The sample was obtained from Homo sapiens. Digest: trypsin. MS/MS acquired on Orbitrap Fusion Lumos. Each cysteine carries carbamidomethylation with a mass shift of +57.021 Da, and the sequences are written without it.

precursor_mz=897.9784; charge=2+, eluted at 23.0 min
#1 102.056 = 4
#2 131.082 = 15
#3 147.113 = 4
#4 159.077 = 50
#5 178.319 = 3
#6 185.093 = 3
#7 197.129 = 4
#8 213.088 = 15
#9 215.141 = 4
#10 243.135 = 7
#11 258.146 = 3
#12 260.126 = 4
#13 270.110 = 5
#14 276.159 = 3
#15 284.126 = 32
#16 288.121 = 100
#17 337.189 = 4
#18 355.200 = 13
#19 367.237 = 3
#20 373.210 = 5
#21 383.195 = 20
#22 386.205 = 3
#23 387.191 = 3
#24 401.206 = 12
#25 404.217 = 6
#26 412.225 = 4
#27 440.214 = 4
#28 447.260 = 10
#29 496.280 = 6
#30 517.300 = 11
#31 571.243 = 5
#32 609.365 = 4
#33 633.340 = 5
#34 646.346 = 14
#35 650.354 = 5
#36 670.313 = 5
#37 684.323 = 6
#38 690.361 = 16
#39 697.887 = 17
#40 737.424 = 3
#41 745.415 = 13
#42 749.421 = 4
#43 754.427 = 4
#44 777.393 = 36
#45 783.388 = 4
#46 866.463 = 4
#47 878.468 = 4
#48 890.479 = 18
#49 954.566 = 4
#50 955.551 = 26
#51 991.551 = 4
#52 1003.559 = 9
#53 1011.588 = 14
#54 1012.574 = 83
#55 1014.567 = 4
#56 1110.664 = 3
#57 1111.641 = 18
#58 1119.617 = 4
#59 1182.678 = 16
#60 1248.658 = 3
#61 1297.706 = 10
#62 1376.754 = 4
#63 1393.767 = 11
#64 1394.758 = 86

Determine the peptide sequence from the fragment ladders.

In neutral form, the 2+ precursor at m/z 897.9784 has a mass of 1793.942 Da.

y series, C-terminal residue first, counted from water plus a proton (19.018):
y1 147.113: +128.095 = K
y2 276.159: +129.046 = E
y3 404.217: +128.058 = Q
y4 517.300: +113.083 = L/I
y5 646.346: +129.046 = tentatively E
y6 745.415: +99.069 = V
y8 955.551: +210.136 = perhaps L/I + P (order unknown)
y9 1012.574: +57.023 = G
y10 1111.641: +99.067 = V
y11 1182.678: +71.037 = A
y12 1297.706: +115.028 = D
y13 1394.758: +97.052 = P
MH+ - last y ion: 400.19 = a gap, left open

b ladder, read from the N-terminal end, beginning with a proton (1.007):
b2 159.077: +158.070 = perhaps A + S, or G + T (order unknown)
b3 288.121: +129.044 = E
b4 401.206: +113.085 = L/I
b 684.323: +283.117 = perhaps P + W (order unknown)
b 783.388: +99.065 = V

Reading, N- to C-terminus: [gap 158.070]ELPDAVG[gap 210.136]V[gap 129.046]LQEK (unresolved stretches are given as masses). Any L could be I.

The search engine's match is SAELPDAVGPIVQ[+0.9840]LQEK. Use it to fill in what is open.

SA accounts for the 158.070 gap (calc. 158.069).
PI accounts for the 210.136 gap (calc. 210.137).
Q[+0.9840] accounts for the 129.046 gap (calc. 129.043).
Total: 1793.941 Da calculated, 1793.942 Da from the precursor.

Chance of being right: 99%
Annotation:
ion	m/z
y1	147.113
y2	276.159
y3	404.217
y4	517.300
y5	646.346
y6	745.415
y8	955.551
y9	1012.574
y10	1111.641
y11	1182.678
y12	1297.706
y13	1394.758
y13(2+)	697.887
y14(2+)	754.427
b2	159.077
b3	288.121
b4	401.206
b7	684.323
b8	783.388
y2-H2O	258.146
y3-H2O	386.205
y3-NH3	387.191
y13-H2O	1376.754
b3-H2O	270.110
b4-H2O	383.195
a2	131.082
a3	260.126
a4	373.210
int. PD-CO	185.093
int. PD	213.088
int. EL-CO	215.141
int. EL	243.135
int. PDA	284.126
int. VGPI	367.237
int. PDAVG	440.214
E immonium	102.056